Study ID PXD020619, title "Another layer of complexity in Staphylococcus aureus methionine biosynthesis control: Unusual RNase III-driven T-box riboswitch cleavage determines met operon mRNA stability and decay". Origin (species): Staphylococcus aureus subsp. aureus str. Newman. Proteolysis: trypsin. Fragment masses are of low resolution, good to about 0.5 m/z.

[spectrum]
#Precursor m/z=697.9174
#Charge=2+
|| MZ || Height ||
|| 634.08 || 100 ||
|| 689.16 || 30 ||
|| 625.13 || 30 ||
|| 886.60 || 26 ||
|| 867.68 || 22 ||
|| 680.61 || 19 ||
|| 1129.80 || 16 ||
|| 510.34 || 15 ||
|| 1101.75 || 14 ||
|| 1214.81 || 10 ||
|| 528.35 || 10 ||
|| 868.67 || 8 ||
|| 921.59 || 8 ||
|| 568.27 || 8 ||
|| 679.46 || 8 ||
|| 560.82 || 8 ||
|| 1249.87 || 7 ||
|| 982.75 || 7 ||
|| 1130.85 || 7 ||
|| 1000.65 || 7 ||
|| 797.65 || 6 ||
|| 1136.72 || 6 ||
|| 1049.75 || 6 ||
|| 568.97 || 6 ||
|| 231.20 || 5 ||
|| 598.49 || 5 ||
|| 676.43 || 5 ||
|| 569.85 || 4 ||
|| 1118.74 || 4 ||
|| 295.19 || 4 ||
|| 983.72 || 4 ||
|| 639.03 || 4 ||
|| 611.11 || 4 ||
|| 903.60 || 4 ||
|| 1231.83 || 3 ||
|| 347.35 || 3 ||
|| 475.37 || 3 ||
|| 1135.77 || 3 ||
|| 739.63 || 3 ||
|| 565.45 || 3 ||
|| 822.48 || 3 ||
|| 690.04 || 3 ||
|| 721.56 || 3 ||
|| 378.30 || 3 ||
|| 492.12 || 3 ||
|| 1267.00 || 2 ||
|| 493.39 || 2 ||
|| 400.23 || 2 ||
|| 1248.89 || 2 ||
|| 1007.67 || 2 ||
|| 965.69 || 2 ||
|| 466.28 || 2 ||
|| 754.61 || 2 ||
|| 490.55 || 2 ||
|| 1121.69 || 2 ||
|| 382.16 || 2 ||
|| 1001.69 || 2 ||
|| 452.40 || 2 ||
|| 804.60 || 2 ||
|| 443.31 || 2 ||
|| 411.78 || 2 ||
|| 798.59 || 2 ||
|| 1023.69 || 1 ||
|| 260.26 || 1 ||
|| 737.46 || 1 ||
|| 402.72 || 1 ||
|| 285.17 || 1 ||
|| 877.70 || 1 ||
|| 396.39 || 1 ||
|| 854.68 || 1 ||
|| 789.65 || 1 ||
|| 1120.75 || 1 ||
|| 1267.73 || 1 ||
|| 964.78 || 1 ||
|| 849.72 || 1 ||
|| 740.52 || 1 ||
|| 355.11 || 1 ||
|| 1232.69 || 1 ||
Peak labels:
260.26: y2+
598.49: y6+
754.61: y7+
867.68: y8+
982.75: y9+
1129.80: y10+
565.45: y10++
634.08: y11++
528.35: b4+
797.65: b6+
1135.77: b10+
1249.87: y11-NH3+
510.34: b4-H2O+
1118.74: b10-NH3+
1231.83: b11-NH3+
625.13: b11++ or y11-H2O++
689.16: p-H2O++
798.59: b6+ isotope
868.67: y8+ isotope
983.72: y9+ isotope
1130.85: y10+ isotope
1232.69: b11-NH3+ isotope
Match: KHFDLRPAGIIK (99%)
Theoretical neutral mass: 1393.8194 Da
Share of listed intensity explained: 56%
Bond coverage: 7 of 11
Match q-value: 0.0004
From protein: S-adenosylmethionine synthase (metK, A6QHX0)
Protein positions: 345-356
Organism: Staphylococcus aureus
Observed mass: 1393.820 Da